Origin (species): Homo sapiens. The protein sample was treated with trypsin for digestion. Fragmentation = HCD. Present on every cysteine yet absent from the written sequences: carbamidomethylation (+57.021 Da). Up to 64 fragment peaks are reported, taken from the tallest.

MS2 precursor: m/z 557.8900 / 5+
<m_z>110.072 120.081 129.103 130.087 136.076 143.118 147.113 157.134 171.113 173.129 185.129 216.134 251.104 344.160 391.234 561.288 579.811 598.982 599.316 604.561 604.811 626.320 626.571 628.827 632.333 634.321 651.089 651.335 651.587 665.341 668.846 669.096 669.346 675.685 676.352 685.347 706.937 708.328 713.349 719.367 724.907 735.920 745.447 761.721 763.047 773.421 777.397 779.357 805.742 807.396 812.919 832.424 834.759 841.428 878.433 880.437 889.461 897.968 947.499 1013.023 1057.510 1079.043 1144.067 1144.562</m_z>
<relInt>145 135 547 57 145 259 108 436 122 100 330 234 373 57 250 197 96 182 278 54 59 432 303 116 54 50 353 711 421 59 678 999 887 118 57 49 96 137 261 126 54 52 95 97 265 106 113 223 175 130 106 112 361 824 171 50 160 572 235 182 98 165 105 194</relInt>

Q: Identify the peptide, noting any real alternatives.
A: IAVSKMMMVLGAKWREFSTNNPFK
How sure: 0.90

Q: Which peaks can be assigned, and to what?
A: 147.113 [y1], 391.234 [y3], 807.396 [y7], 713.349 [y11^2], 777.397 [y12^2], 812.919 [y13^2], 841.428 [y14^2], 561.288 [y14^3], 897.968 [y15^2], 598.982 [y15^3], 947.499 [y16^2], 1013.023 [y17^2], 675.685 [y17^3], 719.367 [y18^3], 1144.067 [y19^2], 763.047 [y19^3], 805.742 [y20^3], 834.759 [y21^3], 185.129 [b2], 129.103 [y1-H2O], 130.087 [y1-NH3], 832.424 [y14-H2O^2], 889.461 [y15-NH3^2], 157.134 [a2], 120.081 [imm F], 599.316 [y15^3 M+1], 1144.562 [y19^2 M+1]

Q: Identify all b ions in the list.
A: b2.

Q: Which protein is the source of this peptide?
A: Chromodomain-helicase-DNA-binding protein 4 (CHD4, Q14839), residues 196 to 219.

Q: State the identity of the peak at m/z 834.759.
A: The annotation at m/z 834.759 is y21^3, which stands for the last 21 residues (SKMMMVLGAKWREFSTNNPFK), charge 3+.